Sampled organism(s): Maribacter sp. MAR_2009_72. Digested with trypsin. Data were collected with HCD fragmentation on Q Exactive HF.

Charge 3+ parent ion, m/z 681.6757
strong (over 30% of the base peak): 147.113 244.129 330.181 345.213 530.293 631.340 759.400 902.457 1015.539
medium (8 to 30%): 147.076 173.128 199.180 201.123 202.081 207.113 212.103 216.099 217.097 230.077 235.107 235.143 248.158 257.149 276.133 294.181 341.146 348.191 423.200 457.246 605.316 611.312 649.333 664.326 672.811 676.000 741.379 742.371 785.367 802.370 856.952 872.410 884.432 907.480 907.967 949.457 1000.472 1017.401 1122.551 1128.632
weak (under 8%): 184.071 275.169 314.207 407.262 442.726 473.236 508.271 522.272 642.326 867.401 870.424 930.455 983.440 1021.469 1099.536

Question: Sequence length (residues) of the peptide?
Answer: 17 residues.

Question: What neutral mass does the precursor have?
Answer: Taking the proton mass 1.00728 off the m/z and then multiplying by 3 gives 2042.005 Da.

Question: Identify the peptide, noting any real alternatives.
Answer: NDTSLRDKLQENTAYFK [very strong, 99%]

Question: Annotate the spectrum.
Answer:
147.113	y(1)
611.312	y(5)-H2O
294.181	y(2)
230.077	b(2)
872.410	y(7)
457.246	y(3)
907.480	y(15)²⁺
676.000	p-NH3³⁺
605.316	y(15)³⁺
1000.472	y(8)
802.370	b(7)
856.952	y(14)²⁺
785.367	b(14)-NH3²⁺
202.081	a(2)
930.455	b(8)
522.272	b(9)²⁺
983.440	y(8)-NH3